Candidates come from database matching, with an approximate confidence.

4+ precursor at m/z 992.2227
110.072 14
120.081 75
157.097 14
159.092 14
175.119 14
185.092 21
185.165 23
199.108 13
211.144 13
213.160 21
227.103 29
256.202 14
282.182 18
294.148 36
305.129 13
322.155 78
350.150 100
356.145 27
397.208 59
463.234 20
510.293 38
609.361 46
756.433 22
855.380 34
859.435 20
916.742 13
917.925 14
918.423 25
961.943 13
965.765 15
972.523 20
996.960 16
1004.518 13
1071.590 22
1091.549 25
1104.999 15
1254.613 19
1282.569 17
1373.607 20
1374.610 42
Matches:
- WYIPLADLVFPSPEESEASPQVHPFPDHELEDM[+15.9949]K (prob. 0.90)
Modified residues: oxidation on M33; Chemical formula: C182H261N41O57S; Calculated monoisotopic mass: 3964.8506 Da; Precursor error: +2.8 ppm; Matched intensity: 88%; Protein: Active breakpoint cluster region-related protein (Abr, Q5SSL4); Taxon: Mus musculus; Observed mass: 3964.862 Da; Order not shown by the fragments: W1-Y2, P4-D7, P11-S12, P13-E15, S16-E17, A18-S19, P20-H23, P24-D32, M33-K34
Fragment annotation: 110.07 -> imm(H); 120.08 -> imm(F); 157.10 -> int PS-CO; 159.09 -> imm(W); 185.09 -> int PS; 185.17 -> int LV-CO; 199.11 -> int PE-CO; 211.14 -> int IP; 213.16 -> int LV; 227.10 -> int PE; 282.18 -> int PLA; 294.15 -> y2; 322.16 -> a2; 350.15 -> b2; 356.15 -> int PEE; 397.21 -> int PLAD; 463.23 -> b3; 510.29 -> int PLADL; 609.36 -> int PLADLV; 855.38 -> y22+++; 859.44 -> b7; 916.74 -> y24+++; 917.93 -> y15++; 918.42 -> y15++ 13C; 965.77 -> y25+++; 972.52 -> b8; 996.96 -> y17++; 1071.59 -> b9; 1105.00 -> y19++; 1282.57 -> y22++; 1373.61 -> y11; 1374.61 -> y24++

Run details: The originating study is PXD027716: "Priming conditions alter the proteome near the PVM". Species of origin: Mus musculus. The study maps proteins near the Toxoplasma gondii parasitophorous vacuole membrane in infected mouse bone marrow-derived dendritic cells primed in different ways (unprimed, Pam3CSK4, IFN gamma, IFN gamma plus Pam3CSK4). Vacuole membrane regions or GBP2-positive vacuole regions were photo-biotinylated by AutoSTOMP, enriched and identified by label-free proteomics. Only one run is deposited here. Experimental condition: strain: T. gondii ME49 expressing GFP and luciferase; material: bone marrow-derived dendritic cells; treatment: Toxoplasma gondii infection; time: 2 h post-infection. Proteolysis: trypsin. Note that the data were acquired on Q Exactive HF with HCD fragmentation.